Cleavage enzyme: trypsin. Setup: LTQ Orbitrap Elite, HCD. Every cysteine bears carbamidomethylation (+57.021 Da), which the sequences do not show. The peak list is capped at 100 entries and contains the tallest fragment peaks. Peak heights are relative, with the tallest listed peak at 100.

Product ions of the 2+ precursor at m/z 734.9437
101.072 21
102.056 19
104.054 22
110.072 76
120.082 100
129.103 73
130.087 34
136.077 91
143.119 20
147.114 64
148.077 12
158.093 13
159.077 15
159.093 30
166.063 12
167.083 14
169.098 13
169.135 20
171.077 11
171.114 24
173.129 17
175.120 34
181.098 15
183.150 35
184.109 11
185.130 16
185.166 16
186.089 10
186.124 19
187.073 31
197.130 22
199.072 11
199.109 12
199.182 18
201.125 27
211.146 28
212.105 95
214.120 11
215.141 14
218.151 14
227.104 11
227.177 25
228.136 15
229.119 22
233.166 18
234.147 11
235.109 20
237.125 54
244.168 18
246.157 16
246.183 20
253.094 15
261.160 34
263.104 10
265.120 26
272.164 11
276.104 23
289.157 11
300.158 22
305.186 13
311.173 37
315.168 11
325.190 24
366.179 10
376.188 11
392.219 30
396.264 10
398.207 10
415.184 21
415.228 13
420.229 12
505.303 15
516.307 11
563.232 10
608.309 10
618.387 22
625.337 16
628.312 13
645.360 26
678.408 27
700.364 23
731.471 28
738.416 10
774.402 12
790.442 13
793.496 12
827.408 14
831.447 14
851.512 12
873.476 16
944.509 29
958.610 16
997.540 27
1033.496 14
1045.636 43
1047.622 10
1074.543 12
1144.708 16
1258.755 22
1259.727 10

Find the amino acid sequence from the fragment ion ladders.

Neutral precursor mass: 1467.873 Da, from m/z 734.9437 at charge 2+.

In the y series, reading runs from the C-terminus and begins at water plus a proton (19.018):
y1 147.114: +128.096 = K
y2 218.151: +71.037 = A
y3 305.186: +87.035 = S
y4 392.219: +87.033 = S
y5 505.303: +113.084 = L/I
y6 618.387: +113.084 = L/I
y7 731.471: +113.084 = L/I
y9 958.610: +227.139 = a gap, perhaps A + R, or L/I + N, or Q + V
y10 1045.636: +87.026 = S
y11 1144.708: +99.072 = V
y12 1258.755: +114.047 = N
Intact peptide (MH+) less the final y ion: 210.13 = a gap, perhaps L/I + P

b series (read from the N-terminus; start 1.007, a proton):
b2 211.146: +210.139 = a gap, perhaps L/I + P
b3 325.190: +114.044 = N
b(n) 625.337: +300.147 = a gap of unknown composition
b(n) 738.416: +113.079 = L/I
b(n) 851.512: +113.096 = L/I

Given the precursor mass, the b ion at 625.337 and the y ion at 958.610 break bonds that are 114.06 apart: N

So far the sequence reads (210.139 Da)NVSNLLLLSSAK, with masses in place of the unread parts. I and L are not distinguished.

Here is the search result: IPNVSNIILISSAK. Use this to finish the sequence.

210.139 Da is IP, whose residues add up to 210.137.
The peptide's calculated mass is 1467.866 Da.

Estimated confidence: 0.99
Fragment assignments: 147.114 [y1], 218.151 [y2], 305.186 [y3], 392.219 [y4], 505.303 [y5], 618.387 [y6], 731.471 [y7], 958.610 [y9], 1045.636 [y10], 1144.708 [y11], 1258.755 [y12], 678.408 [y13^2], 211.146 [b2], 325.190 [b3], 625.337 [b6], 738.416 [b7], 851.512 [b8], 129.103 [y1-H2O], 130.087 [y1-NH3], 201.125 [y2-NH3], 608.309 [b6-NH3], 183.150 [a2], 311.173 [PNV internal], 315.168 [SNI internal], 398.207 [PNVS internal]
Probable co-eluting peptide: HDIYVQAINFPTVPIGEER, charge 3, m/z 733.38; its peaks: 175.120 [y1], 253.094 [b2], 366.179 [b3], 628.312 [b5], 827.408 [b7], 997.540 [y9]